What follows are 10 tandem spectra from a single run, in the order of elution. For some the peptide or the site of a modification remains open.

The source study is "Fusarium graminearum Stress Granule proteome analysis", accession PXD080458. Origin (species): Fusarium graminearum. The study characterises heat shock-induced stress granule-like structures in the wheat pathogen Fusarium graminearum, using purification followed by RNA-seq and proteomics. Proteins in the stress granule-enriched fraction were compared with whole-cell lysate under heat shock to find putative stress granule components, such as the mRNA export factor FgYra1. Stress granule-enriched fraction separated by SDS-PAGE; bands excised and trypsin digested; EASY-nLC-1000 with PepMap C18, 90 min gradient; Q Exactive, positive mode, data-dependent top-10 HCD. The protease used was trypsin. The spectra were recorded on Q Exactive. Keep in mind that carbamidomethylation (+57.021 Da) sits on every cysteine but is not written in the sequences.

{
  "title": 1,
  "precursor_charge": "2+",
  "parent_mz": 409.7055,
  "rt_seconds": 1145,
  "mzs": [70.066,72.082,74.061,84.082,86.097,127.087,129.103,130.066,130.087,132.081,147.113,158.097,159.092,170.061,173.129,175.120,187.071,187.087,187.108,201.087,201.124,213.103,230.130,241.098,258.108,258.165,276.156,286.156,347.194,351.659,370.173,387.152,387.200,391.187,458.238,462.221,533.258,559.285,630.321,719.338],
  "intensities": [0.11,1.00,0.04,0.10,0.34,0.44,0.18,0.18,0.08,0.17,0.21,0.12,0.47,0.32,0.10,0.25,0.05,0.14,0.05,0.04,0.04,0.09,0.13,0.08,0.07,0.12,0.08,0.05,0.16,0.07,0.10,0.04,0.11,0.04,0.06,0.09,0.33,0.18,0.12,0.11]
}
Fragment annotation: 147.113 is y1, 276.156 is y2, 347.194 is y3, 462.221 is y4, 533.258 is y5, 719.338 is y6, 286.156 is b2, 129.103 is y1-H2O, 130.087 is y1-NH3, 351.659 is y6-NH3++, 187.071 is internal AD, 201.087 is internal AE, 258.108 is internal ADA, 387.152 is internal ADAE, 72.082 is imm V, 84.082 is imm K-NH3, 159.092 is imm W
ID: VWADAEK (98%)

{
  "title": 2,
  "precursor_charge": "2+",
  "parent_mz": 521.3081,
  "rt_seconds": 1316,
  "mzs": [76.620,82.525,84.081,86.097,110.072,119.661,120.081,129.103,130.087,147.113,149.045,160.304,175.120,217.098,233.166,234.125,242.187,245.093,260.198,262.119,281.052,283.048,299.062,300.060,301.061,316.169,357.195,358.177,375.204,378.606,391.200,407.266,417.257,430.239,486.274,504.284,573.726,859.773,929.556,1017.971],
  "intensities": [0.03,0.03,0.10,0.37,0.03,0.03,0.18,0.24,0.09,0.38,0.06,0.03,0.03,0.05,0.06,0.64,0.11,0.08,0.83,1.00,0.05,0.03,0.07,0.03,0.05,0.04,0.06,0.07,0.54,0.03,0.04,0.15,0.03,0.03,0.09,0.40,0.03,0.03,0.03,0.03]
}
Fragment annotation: none
ID: none found

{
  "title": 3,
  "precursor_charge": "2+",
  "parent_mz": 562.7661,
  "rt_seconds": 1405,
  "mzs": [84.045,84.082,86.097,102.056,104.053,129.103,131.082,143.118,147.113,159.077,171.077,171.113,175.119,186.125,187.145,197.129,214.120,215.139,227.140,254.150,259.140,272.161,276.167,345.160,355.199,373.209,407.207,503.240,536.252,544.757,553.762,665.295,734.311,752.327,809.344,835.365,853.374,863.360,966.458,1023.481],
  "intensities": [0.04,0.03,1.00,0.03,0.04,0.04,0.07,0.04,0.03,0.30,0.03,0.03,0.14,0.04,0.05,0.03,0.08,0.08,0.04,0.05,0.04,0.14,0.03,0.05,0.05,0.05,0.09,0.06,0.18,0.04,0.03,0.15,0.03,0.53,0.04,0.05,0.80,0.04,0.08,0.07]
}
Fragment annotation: none
ID: unassigned

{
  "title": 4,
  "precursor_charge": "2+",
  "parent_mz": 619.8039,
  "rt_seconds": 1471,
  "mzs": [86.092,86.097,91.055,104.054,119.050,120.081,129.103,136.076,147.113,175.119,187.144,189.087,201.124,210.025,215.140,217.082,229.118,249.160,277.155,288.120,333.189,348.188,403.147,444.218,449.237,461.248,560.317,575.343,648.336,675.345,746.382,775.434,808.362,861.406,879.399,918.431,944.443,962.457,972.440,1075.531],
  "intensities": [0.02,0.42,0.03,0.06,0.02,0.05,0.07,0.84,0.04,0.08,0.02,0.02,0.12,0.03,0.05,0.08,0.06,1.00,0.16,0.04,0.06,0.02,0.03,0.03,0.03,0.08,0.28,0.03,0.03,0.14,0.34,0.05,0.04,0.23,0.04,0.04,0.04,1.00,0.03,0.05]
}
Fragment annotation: none
ID: unassigned

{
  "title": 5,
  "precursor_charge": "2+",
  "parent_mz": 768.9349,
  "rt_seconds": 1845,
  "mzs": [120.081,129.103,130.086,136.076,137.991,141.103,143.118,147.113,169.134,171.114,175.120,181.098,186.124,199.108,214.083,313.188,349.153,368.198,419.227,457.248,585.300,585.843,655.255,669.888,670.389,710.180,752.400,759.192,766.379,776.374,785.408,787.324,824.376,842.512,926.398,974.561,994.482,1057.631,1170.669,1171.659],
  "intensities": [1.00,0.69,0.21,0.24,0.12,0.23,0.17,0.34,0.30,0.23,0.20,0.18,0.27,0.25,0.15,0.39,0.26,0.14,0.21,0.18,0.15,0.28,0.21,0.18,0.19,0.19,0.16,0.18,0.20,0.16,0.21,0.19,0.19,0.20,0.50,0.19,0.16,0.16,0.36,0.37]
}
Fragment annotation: none
ID: unidentified

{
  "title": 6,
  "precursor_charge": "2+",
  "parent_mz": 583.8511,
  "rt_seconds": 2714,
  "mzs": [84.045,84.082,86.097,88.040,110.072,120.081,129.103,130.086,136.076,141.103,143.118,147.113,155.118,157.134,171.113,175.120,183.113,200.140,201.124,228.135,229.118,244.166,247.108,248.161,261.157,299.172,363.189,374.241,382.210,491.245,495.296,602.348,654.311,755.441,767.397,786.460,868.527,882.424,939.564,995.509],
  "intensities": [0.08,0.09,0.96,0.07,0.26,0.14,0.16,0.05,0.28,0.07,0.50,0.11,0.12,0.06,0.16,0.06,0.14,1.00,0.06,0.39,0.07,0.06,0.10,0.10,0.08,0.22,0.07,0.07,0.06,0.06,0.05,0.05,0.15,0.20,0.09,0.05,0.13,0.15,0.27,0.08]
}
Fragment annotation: 147.113 is y1, 261.157 is y2, 374.241 is y3, 755.441 is y7, 868.527 is y8, 939.564 is y9, 228.135 is b2, 299.172 is b3, 129.103 is y1-H2O, 130.086 is y1-NH3, 200.140 is a2, 143.118 is internal LG-CO, 171.113 is internal LG, 382.210 is internal LGNP, 84.082 is imm K-NH3, 86.097 is imm L/I
ID: NIALGNPLLNK (85%)

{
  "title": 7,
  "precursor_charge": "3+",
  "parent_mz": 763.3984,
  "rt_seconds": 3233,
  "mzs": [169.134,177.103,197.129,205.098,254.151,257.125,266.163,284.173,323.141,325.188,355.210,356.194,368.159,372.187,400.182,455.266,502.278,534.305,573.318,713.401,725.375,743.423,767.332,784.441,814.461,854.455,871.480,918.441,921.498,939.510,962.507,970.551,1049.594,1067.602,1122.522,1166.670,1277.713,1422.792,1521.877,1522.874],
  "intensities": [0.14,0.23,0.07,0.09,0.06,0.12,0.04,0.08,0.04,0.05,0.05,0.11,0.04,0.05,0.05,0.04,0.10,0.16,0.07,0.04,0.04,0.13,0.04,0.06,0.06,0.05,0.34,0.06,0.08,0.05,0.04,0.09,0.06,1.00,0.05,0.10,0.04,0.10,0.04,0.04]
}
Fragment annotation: none
ID: no confident match

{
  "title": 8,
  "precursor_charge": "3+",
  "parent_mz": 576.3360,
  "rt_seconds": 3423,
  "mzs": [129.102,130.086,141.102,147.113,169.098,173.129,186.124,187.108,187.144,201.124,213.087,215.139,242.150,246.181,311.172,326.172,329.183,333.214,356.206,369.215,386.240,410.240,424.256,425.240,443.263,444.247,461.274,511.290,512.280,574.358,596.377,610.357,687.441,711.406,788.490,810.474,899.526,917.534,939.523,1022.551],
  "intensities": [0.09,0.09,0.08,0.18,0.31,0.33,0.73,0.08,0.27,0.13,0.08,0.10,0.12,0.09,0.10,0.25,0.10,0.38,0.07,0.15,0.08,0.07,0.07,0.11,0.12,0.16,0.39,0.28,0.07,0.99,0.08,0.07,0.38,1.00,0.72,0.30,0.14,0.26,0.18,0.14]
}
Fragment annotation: 147.113 is y1, 687.441 is y6, 425.240 is b4, 129.102 is y1-H2O, 130.086 is y1-NH3, 1022.551 is b9-H2O, 187.108 is a2
ID: (+42.01)-TALPEPILYTIKPTK (35%)

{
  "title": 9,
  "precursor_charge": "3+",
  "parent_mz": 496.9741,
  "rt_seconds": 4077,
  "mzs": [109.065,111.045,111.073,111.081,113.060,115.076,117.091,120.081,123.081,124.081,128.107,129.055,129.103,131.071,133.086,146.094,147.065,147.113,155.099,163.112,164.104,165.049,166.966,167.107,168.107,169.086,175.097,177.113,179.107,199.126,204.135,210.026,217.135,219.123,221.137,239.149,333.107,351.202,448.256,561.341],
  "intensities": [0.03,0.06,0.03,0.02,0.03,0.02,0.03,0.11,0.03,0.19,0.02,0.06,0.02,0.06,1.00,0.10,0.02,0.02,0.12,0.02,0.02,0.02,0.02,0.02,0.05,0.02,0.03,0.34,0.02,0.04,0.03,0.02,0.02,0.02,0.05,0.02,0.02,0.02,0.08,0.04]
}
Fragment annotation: none
ID: none found

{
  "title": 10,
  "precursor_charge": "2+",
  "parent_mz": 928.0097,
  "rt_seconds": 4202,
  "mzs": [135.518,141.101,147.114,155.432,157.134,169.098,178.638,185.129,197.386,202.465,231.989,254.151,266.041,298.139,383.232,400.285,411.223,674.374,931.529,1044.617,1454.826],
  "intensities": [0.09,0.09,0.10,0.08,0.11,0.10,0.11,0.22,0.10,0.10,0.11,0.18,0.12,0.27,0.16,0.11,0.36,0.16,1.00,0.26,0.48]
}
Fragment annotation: 147.114 is y1, 931.529 is y8, 1044.617 is y9, 1454.826 is y13, 185.129 is b2, 254.151 is b3-H2O, 157.134 is a2, 141.101 is internal PA-CO, 169.098 is internal PA, 298.139 is internal EPA, 411.223 is internal PAEI
ID: LASEPAEIIPLFENALK (90%)